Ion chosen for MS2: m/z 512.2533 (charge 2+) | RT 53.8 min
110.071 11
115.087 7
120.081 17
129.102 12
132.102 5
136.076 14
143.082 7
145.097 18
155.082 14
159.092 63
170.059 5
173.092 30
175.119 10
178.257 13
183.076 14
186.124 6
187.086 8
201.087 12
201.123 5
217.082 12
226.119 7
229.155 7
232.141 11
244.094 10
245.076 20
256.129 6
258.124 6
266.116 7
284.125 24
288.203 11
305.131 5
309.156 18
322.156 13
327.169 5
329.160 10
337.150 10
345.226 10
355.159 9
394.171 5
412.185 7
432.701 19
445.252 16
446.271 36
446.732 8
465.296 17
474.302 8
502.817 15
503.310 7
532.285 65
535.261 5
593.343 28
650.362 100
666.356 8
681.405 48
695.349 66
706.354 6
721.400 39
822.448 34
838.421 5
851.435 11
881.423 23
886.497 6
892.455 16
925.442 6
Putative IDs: {"AAWYSGVNR": "99%"}
Formula: C46H66N14O13; Calculated monoisotopic mass: 1022.4934 Da; Bonds covered: 5 of 8; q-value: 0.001; Protein: Fatty acyl-CoA reductase 1 (FAR1, Q8WVX9); Protein positions: 288-296; Neutral mass: 1022.492 Da; Order not shown by the fragments: G6-N8
Interpreted peaks: 695.349 = y6, 532.285 = y5, 159.092 = W immonium, 881.423 = y7, 432.701 = y7-NH3²⁺, 445.252 = y4, 136.076 = Y immonium, 175.119 = y1, 329.160 = b3, 115.087 = a2, 143.082 = b2
Probably mixed in: EATAGFTIGR [z=2] - 201.087 = b2, 232.141 = y2, 345.226 = y3, 446.271 = y4, 593.343 = y5, 650.362 = y6, 721.400 = y7, 822.448 = y8

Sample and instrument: This sample is of Homo sapiens origin. The sample: clinical group: acute myeloid leukemia; extract: HLA-bound peptides (immunoprecipitation). The peptides under study were measured in the absence of a protease digestion step. Fragmented by HCD.